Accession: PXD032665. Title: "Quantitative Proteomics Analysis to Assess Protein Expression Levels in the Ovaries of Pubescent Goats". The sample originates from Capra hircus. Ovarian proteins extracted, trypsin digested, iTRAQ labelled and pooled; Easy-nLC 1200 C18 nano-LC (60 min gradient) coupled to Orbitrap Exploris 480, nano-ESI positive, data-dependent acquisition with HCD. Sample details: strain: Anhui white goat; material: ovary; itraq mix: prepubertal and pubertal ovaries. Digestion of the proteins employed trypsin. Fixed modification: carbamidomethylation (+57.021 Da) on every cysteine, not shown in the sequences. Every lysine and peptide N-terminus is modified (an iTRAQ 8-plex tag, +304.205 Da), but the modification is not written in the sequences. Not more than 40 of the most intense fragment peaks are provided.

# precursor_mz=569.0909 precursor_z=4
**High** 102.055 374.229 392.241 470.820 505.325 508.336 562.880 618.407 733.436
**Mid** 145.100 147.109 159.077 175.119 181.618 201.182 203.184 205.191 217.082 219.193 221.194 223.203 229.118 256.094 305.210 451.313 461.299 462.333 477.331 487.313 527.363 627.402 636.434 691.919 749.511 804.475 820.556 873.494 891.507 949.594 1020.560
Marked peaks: none
Top hit: not identified